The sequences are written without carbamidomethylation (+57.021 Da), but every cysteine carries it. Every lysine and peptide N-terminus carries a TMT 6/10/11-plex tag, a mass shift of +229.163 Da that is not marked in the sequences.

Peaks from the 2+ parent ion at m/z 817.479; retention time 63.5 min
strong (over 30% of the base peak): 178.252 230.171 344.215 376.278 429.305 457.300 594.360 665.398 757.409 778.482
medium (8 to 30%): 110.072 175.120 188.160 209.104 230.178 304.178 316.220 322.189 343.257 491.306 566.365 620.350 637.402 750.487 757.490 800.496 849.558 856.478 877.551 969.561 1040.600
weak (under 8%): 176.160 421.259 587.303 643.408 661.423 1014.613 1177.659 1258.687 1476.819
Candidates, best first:
#1 NLHALVHEDK	0.99
Monoisotopic mass: 1632.9353 Da
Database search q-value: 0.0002
Species: Desulfitobacterium hafniense
Precursor neutral mass: 1632.943 Da
Order not shown by the fragments: none
Fragment matches:
Imm-H 110.072
HA internal 209.104
intact tag 230.171
a(1) 316.220
LHA internal 322.189
b(1) 344.215
y(1) 376.278
HALV internal 421.259
a(2) 429.305
b(2) 457.300
y(2) 491.306
a(3) 566.365
b(3) 594.360
y(3) 620.350
a(4) 637.402
b(4) 665.398
a(5) 750.487
y(4) 757.409
b(5) 778.482
a(6) 849.558
y(5) 856.478
b(6) 877.551
y(6) 969.561
b(7) 1014.613
y(7) 1040.600
y(8) 1177.659
b(9) 1258.687

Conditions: The sample was sourced from Desulfitobacterium hafniense DCB-2. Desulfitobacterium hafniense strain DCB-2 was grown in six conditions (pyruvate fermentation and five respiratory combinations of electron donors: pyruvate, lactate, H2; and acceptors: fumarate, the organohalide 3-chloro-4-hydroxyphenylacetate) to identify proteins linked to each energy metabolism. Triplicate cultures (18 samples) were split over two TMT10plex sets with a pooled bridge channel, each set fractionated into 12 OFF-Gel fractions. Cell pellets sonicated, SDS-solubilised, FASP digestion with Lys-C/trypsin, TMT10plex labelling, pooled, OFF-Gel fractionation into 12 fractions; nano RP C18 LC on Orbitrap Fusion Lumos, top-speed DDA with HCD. Conditions of this sample: strain: DCB-2; material: cells; extract: OFF-Gel peptide fraction; fraction: 07. Proteolytic enzyme: trypsin. The instrument was Orbitrap Fusion Lumos, and the fragmentation method was HCD.